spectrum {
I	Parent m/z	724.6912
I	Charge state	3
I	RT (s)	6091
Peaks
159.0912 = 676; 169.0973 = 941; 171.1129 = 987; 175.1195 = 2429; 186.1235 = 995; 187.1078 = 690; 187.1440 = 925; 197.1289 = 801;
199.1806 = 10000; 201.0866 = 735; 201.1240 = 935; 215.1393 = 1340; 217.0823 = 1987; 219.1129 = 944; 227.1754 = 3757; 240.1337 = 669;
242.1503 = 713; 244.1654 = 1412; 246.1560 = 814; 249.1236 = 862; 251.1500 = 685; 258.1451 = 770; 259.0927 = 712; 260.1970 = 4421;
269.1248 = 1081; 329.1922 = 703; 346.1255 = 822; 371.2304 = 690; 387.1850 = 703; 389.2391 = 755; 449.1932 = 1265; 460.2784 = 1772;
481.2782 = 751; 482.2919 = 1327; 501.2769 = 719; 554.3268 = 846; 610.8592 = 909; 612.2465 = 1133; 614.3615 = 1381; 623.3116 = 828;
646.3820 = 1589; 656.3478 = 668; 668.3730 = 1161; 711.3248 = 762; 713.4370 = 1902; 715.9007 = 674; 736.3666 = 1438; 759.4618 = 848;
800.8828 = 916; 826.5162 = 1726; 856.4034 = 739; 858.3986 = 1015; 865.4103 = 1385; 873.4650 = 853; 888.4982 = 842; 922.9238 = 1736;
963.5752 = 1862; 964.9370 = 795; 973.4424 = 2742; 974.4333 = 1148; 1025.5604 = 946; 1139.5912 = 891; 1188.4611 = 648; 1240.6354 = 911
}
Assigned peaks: y2 +LK 260.1970, y3 +E 389.2391, y4 +A 460.2784, y6 +SV 646.3820, y7 +I 759.4618, y8 +E 888.4982, y9 +H 1025.5604, y10 +N 1139.5912, y11 +T 1240.6354, y12++ +A 656.3478, y13++ +C[+57.0215] 736.3666, y14++ +E 800.8828, y15++ +E 865.4103, y16++ +D 922.9238, y17++ +T 973.4424, b2 +LL 227.1754, y3-H2O 371.2304, y15-H2O++ 856.4034, y17-NH3++ 964.9370, a2 199.1806, int. SV-H2O 169.0973, int. VA 171.1129, int. SV 187.1078, int. LT-CO 187.1440, int. LT-H2O 197.1289, int. AE 201.0866, int. IS 201.1240, int. LT 215.1393, int. TD 217.0823, int. SVA-H2O 240.1337, int. SVA 258.1451, int. EE 259.0927, int. TDE 346.1255, int. SVAE 387.1850
Call: LLTDEEC[+57.0215]ATNHEISVAELK
Conf.: 99%
Calculated monoisotopic mass: 2171.0416 Da
Intensity explained: 61%
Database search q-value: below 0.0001
Observed mass: 2171.052 Da

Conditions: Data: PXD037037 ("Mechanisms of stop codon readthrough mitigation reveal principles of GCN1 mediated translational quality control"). Organisms in this study: Caenorhabditis elegans and Homo sapiens. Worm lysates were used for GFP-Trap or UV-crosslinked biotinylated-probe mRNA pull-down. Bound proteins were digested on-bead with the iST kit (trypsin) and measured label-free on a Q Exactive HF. For digestion, trypsin was used. Spectra from Q Exactive HF, fragmentation method HCD.